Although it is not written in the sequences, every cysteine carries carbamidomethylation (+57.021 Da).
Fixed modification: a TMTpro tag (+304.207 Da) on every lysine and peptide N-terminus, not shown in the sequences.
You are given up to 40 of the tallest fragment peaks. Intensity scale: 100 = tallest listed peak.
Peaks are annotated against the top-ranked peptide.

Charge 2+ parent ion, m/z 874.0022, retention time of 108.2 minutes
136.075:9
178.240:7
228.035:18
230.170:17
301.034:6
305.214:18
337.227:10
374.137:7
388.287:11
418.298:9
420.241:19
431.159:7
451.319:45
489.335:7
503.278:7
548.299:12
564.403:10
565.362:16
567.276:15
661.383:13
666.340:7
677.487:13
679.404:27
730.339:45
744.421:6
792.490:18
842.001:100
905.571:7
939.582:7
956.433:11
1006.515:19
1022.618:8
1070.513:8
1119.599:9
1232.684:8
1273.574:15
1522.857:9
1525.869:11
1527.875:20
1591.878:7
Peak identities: 305.214 is cleaved tag, 420.241 is b1, 451.319 is y1, 548.299 is b2, 564.403 is y2, 661.383 is b3, 677.487 is y3, 744.421 is b4-CH4SO, 842.001 is precursor-CH4SO 2+, 939.582 is y5, 1006.515 is b6-CH4SO, 1022.618 is y6-CH4SO, 1070.513 is b6, 1119.599 is b7-CH4SO, 1232.684 is b8-CH4SO
Ranked matches:
1) DQLM(ox)FDLLK	0.99
Molecular formula: C67[13C]14H133N13[15N]4O22S
Monoisotopic mass: 1745.9883 Da
Error: +0.9 ppm
Share of listed intensity explained: 48%
Bonds covered: 7 of 8
Precursor neutral mass: 1745.990 Da
Order not shown by the fragments: F5-D6

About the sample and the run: The analysed material came from Homo sapiens. The peptides result from digestion with trypsin. Note that the data were acquired on Orbitrap Fusion Lumos with HCD fragmentation.